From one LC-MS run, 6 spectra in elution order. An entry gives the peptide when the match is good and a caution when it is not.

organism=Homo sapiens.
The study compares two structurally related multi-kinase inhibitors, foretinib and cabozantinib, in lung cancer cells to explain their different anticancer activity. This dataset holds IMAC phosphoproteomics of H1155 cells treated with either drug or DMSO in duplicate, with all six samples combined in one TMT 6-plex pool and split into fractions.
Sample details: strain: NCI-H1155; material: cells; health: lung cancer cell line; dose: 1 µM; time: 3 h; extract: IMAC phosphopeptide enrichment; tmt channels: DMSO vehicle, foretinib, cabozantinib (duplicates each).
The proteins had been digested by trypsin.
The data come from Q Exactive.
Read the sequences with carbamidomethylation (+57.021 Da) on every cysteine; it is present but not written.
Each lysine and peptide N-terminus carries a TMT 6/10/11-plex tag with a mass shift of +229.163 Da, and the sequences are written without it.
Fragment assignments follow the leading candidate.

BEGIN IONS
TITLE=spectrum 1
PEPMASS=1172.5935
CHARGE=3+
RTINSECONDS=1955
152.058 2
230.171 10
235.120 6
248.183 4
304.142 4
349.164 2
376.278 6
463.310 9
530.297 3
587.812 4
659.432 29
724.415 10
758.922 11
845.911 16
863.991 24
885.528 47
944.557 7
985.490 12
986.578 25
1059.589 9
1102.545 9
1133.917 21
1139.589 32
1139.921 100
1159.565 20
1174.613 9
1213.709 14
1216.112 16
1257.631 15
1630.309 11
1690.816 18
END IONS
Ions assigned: 376.28 y1 +K | 463.31 y2 +S | 659.43 y4 +PV | 885.53 y6 +PE | 986.58 y7 +T | 1213.71 y9 +NI | 724.42 y11++ +PH | 944.56 b4 | 1059.59 b5 +D | 530.30 b5++ | 1174.61 b6 +D | 587.81 b6++ | 1690.82 b10 | 845.91 b10++ | 758.92 y12-H3PO4++ | 863.99 y14-H3PO4++ | 985.49 b13-H3PO4++ | 1102.55 b15-H3PO4++ | 1159.57 b16-H3PO4++ | 1216.11 b17-H3PO4++ | 235.12 int. PH | 349.16 int. PHN | 230.17 tag ion
Candidate sequences:
  NKQDDDLNCEPLS(ph)PHNITPEPVSK isolated at M+1, very high, 99%
Modifications: phosphorylation on S13 | Protein: Activating transcription factor 7-interacting protein 1 (ATF7IP, Q6VMQ6) | Taxon: Homo sapiens | Order not fixed by the main ion series: N1-D4, L7-E10, P11-S13, P14-H15, N16-I17, P19-E20, P21-V22

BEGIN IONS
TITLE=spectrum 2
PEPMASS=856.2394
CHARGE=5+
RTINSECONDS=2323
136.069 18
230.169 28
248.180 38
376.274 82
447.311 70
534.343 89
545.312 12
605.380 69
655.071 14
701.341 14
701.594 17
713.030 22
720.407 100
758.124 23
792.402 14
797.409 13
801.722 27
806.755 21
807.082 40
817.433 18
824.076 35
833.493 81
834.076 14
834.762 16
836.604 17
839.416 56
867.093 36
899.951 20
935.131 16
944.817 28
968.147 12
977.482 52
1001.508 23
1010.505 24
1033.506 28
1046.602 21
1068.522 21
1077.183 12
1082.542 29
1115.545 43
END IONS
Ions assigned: 376.27 y1 +K | 447.31 y2 +A | 534.34 y3 +S | 605.38 y4 +A | 720.41 y5 +D | 833.49 y6 +L | 1046.60 y9 +GGV | 545.31 b3 +SLD | 801.72 b22+++ | 839.42 b23+++ +I | 977.48 b27+++ | 1010.51 b28+++ +V | 1077.18 b30+++ +AE | 230.17 tag ion
Candidate sequences:
  SLDGAAAVDSADRS(ph)PRPTSAPAITQGQVAEGGVLDASAK isolated at M+2, very low, 25%
  SLDGAAAVDSADRSPRPTS(ph)APAITQGQVAEGGVLDASAK isolated at M+2, very low, 20%
  SLDGAAAVDS(ph)ADRSPRPTSAPAITQGQVAEGGVLDASAK isolated at M+2, very low, 15%
  SLDGAAAVDSADRSPRPTSAPAIT(ph)QGQVAEGGVLDASAK isolated at M+2, very low, 10%

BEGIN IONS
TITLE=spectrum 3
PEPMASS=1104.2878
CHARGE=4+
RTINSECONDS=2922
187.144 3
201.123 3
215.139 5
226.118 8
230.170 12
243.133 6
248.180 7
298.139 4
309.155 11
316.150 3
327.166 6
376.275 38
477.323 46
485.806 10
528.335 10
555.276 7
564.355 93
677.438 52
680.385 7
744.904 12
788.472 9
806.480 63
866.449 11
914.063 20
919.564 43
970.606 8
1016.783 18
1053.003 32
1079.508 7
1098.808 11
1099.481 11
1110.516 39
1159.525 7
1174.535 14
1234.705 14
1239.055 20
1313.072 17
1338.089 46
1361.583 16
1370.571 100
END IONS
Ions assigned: 376.28 y1 +K | 477.32 y2 +T | 564.36 y3 +S | 677.44 y4 +L | 806.48 y5 +E | 919.56 y6 +I | 1234.71 y9 +DSL | 680.39 b8++ | 744.90 b9++ +E | 866.45 b12++ +GGE | 1053.00 b15++ +EED | 1110.52 b16++ +D | 1313.07 b19++ +EEM(ox) | 914.06 b20+++ +D | 1098.81 b25+++ | 788.47 y5-H2O | 1361.58 b20-H2O++ | 187.14 int. TI-CO | 201.12 int. SL | 215.14 int. TI | 226.12 int. PQ | 243.13 int. IE | 298.14 int. IDS-H2O | 309.16 int. PQT-H2O | 316.15 int. IDS | 327.17 int. PQT | 555.28 int. PQTID | 230.17 tag ion
Candidate sequences:
  RKEAEGTEEGGEEEDDEEM(ox)DPQTIDSLIELSTK isolated at M+1, high, 85%
Modifications: oxidation on M19 | Protein: Neurosecretory protein VGF (VGF, O15240) | Taxon: Homo sapiens | Order not fixed by the main ion series: R1-E8, G10-E12, E13-D15, E17-M19, P21-I24, S26-L27

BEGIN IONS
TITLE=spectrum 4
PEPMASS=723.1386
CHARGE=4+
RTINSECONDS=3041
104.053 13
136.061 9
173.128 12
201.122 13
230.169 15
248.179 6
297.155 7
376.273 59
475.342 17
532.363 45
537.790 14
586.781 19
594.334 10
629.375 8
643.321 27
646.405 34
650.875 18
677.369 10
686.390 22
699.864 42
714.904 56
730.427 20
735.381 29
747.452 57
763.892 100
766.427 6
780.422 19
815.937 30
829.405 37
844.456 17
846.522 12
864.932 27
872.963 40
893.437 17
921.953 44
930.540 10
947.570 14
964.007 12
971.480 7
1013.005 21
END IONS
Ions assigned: 376.27 y1 +K | 475.34 y2 +V | 532.36 y3 +G | 646.41 y4 +N | 747.45 y5 +T | 846.52 y6 +V | 947.57 y7 +T | 586.78 b6++ | 643.32 b7++ +L | 699.86 b8++ +L | 735.38 b9++ +A | 763.89 b10++ +G | 829.41 b11++ +M | 864.93 b12++ +A | 893.44 b13++ +G | 921.95 b14++ +G | 971.48 b15++ +V | 629.38 y4-NH3 | 730.43 y5-NH3 | 930.54 y7-NH3 | 537.79 b6-H3PO4++ | 594.33 b7-H3PO4++ | 650.88 b8-H3PO4++ | 686.39 b9-H3PO4++ | 714.90 b10-H3PO4++ | 780.42 b11-H3PO4++ | 815.94 b12-H3PO4++ | 844.46 b13-H3PO4++ | 872.96 b14-H3PO4++ | 1013.01 b16-H2O++ | 173.13 int. VT-CO | 201.12 int. VT | 104.05 Imm-M | 230.17 tag ion
Candidate sequences:
  TKSS(ph)DDLLAGMAGGVTVTNGVK isolated at M+1, very low, 35%
  TKS(ph)SDDLLAGMAGGVTVTNGVK isolated at M+1, very low, 30%
  T(ph)KSSDDLLAGMAGGVTVTNGVK isolated at M+1, very low, 30%
Protein: Cytospin-A (SPECC1L, Q69YQ0) | Taxon: Homo sapiens

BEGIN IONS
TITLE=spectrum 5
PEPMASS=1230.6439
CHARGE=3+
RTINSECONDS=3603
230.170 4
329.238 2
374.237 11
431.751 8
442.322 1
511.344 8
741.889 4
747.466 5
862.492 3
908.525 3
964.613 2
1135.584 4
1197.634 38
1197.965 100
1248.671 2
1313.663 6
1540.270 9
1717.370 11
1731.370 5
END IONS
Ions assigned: 747.47 y5 | 374.24 y5++ | 862.49 y6 +D | 431.75 y6++ | 1135.58 y9 +SAD | 1248.67 y10 +L | 741.89 y12++ +SF | 1313.66 y23++ | 329.24 b1 +V | 442.32 b2 +L | 511.34 b3-H3PO4 | 964.61 b7-H3PO4 | 908.53 b16-H3PO4++ | 230.17 tag ion
Candidate sequences:
  VLS(ph)PLRSPPLIGSESAYESFLSADDKASGR isolated at M+2, moderate, 75%
  VLSPLRS(ph)PPLIGSESAYESFLSADDKASGR isolated at M+2, very low, 15%
Protein: Microtubule-associated protein 1B (MAP1B, P46821) | Taxon: Homo sapiens

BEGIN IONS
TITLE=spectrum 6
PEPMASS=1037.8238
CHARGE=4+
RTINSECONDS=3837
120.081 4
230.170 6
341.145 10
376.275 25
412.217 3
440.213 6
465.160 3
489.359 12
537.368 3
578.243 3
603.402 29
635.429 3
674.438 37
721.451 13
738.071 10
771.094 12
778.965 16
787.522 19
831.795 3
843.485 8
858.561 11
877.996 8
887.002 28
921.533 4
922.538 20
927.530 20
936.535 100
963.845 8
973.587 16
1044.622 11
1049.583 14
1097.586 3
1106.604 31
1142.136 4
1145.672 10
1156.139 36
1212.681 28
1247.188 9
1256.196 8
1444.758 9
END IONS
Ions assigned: 376.28 y1 +K | 489.36 y2 +L | 603.40 y3 +N | 674.44 y4 +A | 787.52 y5 +L | 858.56 y6 +A | 973.59 y7 +D | 1044.62 y8 +A | 1145.67 y9 +T | 537.37 b3++ +KKE | 635.43 b5++ +PV | 721.45 b7++ +GD | 778.97 b8++ +D | 843.49 b9++ +E | 887.00 b10++ +S | 936.54 b11++ +V | 1049.58 b13++ +PE | 1106.60 b14++ +N | 738.07 b14+++ | 1156.14 b15++ +V | 771.09 b15+++ | 1212.68 b16++ +L | 1256.20 b17++ +S | 1444.76 b20++ +FDD | 878.00 b10-H2O++ | 927.53 b11-H2O++ | 1247.19 b17-H2O++ | 341.15 int. PEN | 440.21 int. VPEN | 465.16 int. SFDD | 120.08 Imm-F | 230.17 tag ion
Candidate sequences:
  KKEPVGDDESVPENVLSFDDLTADALANLK isolated at M+2, very high, 99%
Modifications: only the fixed ones | Protein: Serine--tRNA ligase, cytoplasmic (SARS1, P49591) | Taxon: Homo sapiens | Order not fixed by the main ion series: K1-E3, P4-V5, G6-D7, P12-E13, F18-D20